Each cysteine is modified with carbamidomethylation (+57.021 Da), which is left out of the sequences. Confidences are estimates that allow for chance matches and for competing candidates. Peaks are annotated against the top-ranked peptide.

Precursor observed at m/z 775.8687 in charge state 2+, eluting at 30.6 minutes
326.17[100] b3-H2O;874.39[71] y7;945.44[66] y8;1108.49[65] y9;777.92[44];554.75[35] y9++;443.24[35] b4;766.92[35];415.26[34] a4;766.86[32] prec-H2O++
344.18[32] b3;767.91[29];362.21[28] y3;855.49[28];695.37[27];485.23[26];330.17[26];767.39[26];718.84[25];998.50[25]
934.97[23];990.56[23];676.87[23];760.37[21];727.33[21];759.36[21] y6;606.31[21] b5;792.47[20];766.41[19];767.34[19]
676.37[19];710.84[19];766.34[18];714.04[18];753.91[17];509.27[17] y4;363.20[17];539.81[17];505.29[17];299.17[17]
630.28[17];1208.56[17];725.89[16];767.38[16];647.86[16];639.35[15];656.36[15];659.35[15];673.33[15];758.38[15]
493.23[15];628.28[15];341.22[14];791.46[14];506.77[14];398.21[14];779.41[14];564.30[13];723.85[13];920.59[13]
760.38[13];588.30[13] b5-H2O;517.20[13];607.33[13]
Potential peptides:
- ITEVYADSYFNTK [99%]
Monoisotopic mass: 1549.7300 Da
Intensity explained: 37%
Observed mass: 1549.723 Da
Residues the ladder does not order: I1-E3, S8-Y9, N11-K13

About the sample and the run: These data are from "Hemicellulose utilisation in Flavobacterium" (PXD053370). The sample comes from Flavobacterium sp. F52. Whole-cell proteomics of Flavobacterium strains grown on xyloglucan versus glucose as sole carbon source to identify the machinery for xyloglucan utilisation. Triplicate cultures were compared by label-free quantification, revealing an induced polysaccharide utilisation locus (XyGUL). Sample conditions: strain: DSM2064 (UW101); material: whole cells; medium: minimal A medium with glucose. The protease here was trypsin. The instrument was Orbitrap Fusion.